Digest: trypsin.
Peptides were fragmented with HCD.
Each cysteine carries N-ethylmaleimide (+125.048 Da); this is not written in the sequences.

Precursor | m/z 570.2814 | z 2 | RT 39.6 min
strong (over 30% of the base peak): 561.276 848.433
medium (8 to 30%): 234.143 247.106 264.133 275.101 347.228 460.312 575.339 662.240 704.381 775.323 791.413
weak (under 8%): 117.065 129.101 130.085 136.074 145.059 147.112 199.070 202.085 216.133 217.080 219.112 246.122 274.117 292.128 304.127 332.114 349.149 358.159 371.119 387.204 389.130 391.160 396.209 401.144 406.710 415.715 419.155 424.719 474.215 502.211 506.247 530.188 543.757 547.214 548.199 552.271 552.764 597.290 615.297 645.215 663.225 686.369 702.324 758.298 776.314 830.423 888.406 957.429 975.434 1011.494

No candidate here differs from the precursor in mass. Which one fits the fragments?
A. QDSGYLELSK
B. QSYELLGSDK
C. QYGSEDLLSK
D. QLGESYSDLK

Best fit: C

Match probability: 0.99
Assignments: precursor-18^2 = 561.276, y8 = 848.433, y2 = 234.143, y6 = 704.381, y5 = 575.339, a2 = 264.133, b2-17 = 275.101, b6-18 = 662.240, y3 = 347.228, y7 = 791.413, b7-18 = 775.323, y4 = 460.312, b8-18 = 888.406, b6-17 = 663.225, y1 = 147.112, y9 = 1011.494, y8-18^2 = 415.715, y1-18 = 129.101, imm(Y) = 136.074, internal-GS-28 = 117.065, b2-18 = 274.117, y8-18 = 830.423, y6-18 = 686.369, y2-18 = 216.133, b2 = 292.128, b4-17 = 419.155, y1-17 = 130.085, b7-17 = 776.314, internal-SE-18 = 199.070, b9-18 = 975.434, internal-GSED = 389.130, internal-GS = 145.059, y7^2 = 396.209, b5-17 = 548.199, y8^2 = 424.719, internal-SE = 217.080, y9^2 = 506.247, b3 = 349.149, b5-18 = 547.214, y7-18^2 = 387.204, internal-EDL = 358.159